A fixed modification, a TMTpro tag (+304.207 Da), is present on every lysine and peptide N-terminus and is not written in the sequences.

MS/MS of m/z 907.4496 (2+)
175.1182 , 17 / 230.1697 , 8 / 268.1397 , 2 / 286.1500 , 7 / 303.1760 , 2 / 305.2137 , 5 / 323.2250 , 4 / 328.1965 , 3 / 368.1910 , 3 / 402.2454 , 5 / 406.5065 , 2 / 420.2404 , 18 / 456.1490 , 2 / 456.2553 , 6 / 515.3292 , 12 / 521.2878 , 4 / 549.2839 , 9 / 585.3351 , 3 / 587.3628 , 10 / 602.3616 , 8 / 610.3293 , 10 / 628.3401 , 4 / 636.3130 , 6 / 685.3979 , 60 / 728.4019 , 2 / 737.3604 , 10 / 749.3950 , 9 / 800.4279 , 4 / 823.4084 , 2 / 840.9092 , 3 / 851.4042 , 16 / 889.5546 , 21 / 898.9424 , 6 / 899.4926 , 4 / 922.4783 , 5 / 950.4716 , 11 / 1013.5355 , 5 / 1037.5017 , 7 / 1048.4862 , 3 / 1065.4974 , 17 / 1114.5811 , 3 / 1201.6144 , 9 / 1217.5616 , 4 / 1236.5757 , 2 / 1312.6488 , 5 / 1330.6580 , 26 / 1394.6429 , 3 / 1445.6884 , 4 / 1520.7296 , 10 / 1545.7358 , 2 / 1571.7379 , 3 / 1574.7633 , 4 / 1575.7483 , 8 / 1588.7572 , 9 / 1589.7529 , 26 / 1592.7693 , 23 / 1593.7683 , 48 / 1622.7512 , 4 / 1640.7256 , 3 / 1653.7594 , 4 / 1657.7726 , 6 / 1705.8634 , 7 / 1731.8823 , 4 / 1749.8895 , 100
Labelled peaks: y1 +R (175.1182), y2 +Q (303.1760), y3 +V (402.2454), y4 +L (515.3292), y5 +S (602.3616), y6 +M(+15.99) (749.3950), y12 (1394.6429), b1 +D (420.2404), b2 +E (549.2839), b3 +S (636.3130), b4 +T (737.3604), b5 +N (851.4042), b6 +V (950.4716), b7 +D (1065.4974), y2-NH3 (286.1500), y5-NH3 (585.3351), y6-CH4SO (685.3979), y7-CH4SO (800.4279), y8-CH4SO (899.4926), y9-CH4SO (1013.5355), y10-CH4SO (1114.5811), y11-CH4SO (1201.6144), y12-CH4SO (1330.6580), b12-NH3 (1622.7512), a2 (521.2878), a5 (823.4084), a6 (922.4783), a7 (1037.5017), tag ion (305.2137)
Putative peptide: DESTNVDM(+15.99)SLVQR (0.99)
Theoretical neutral mass: 1812.8848 Da | Explained intensity: 45% | Backbone bonds with an ion: 12 of 12 | From protein: Annexin A11 (Anxa11, P97384)

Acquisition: Source organism: Mus musculus. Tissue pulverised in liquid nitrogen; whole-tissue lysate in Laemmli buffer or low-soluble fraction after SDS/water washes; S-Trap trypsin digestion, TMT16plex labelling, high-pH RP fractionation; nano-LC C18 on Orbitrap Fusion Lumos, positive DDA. The sample: strain: C57BL/6J; genotype: wild type; mixed in run: ages 6, 15, 24 and 30 months. Peptides were produced with trypsin as the protease. Measurements were performed with Orbitrap Fusion Lumos as the instrument.